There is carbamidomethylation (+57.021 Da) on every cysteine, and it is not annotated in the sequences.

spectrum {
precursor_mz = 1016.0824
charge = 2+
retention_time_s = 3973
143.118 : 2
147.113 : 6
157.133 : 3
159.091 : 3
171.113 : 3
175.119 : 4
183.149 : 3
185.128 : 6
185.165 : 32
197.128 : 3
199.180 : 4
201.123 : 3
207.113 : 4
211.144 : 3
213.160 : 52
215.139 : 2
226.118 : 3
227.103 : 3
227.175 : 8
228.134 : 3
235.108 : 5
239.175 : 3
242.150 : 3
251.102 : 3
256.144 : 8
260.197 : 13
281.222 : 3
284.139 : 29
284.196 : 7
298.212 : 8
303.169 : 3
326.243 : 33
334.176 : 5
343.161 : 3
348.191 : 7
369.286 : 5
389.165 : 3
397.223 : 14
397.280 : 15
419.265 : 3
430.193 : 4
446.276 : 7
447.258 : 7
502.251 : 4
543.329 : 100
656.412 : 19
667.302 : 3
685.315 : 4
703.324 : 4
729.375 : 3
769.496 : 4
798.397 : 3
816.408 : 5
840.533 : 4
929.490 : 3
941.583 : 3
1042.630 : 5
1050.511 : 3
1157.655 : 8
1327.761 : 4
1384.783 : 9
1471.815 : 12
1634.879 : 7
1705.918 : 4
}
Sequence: VILAYSGGLDTTAIIPWLK
Probability: 0.99
Bond coverage: 16 of 18; Organism: Roseburia intestinalis; Precursor neutral mass: 2030.150 Da; Order taken from the database: V1-I2, G8-L9
Fragment ions: 143.12 [internal-GL-CO]; 147.11 [y1]; 157.13 [internal-LA-CO]; 159.09 [Imm-W]; 171.11 [internal-GL]; 183.15 [internal-IP-CO]; 185.13 [internal-LA]; 185.17 [a2]; 199.18 [internal-IL-CO]; 207.11 [internal-AY-CO]; 211.14 [internal-IP]; 213.16 [b2]; 227.18 [internal-IL]; 228.13 [internal-GGL]; 235.11 [internal-AY]; 251.10 [internal-YS]; 256.14 [internal-PW-CO]; 260.20 [y2]; 284.14 [internal-PW]; 298.21 [internal-ILA]; 326.24 [b3]; 343.16 [internal-GGLD]; 348.19 [internal-LAY]; 369.29 [a4]; 389.17 [internal-DTTA]; 397.22 [internal-IPW]; 397.28 [b4]; 446.28 [y3]; 543.33 [y4]; 656.41 [y5]; 769.50 [y6]; 840.53 [y7]; 941.58 [y8]; 1042.63 [y9]; 1157.66 [y10]; 1327.76 [y12]; 1384.78 [y13]; 1471.82 [y14]; 1634.88 [y15]; 1705.92 [y16]

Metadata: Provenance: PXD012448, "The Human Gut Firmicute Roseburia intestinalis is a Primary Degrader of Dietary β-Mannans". Origin (species): Roseburia intestinalis L1-82. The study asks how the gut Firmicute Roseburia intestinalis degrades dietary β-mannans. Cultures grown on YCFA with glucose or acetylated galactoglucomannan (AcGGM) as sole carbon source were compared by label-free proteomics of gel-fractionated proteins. Experimental condition: strain: L1-82; genome: PRJNA30005; medium: YCFA with 0.5% glucose; time: mid-exponential phase. Enzymatic digestion was performed using trypsin. The spectra come from Q Exactive, and fragmentation was by HCD.